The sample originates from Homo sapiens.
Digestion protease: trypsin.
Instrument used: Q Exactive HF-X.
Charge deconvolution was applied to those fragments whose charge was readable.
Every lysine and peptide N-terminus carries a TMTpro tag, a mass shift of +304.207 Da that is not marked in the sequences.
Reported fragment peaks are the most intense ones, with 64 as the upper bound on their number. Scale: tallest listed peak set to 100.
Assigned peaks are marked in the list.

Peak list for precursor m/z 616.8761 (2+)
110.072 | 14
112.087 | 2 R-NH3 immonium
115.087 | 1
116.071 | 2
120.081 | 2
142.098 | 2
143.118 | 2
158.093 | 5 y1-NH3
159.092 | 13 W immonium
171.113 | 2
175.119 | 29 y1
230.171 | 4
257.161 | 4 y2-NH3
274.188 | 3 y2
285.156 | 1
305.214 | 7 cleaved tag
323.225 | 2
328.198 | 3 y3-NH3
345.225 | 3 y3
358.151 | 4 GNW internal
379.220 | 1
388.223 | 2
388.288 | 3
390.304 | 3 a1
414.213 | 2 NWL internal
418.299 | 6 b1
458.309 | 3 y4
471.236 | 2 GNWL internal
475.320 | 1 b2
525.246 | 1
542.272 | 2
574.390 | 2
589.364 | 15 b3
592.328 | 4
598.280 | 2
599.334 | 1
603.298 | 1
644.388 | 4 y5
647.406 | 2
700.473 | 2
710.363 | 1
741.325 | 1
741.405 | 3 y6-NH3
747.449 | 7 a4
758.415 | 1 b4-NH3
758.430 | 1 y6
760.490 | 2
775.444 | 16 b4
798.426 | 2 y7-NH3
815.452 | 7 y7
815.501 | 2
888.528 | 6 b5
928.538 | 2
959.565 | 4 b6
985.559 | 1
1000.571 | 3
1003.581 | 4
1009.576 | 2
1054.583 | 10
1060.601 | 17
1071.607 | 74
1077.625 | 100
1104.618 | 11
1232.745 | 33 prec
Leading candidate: LGNWLAVR
How sure: secure, 99%
Modified residues: only the fixed ones
Formula: C51[13C]7H94N14[15N]2O13
Precursor error: +1.2 ppm
Matched intensity: 40%
Backbone bonds with an ion: 7 of 7
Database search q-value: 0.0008
Taxon: Homo sapiens
Neutral mass: 1231.738 Da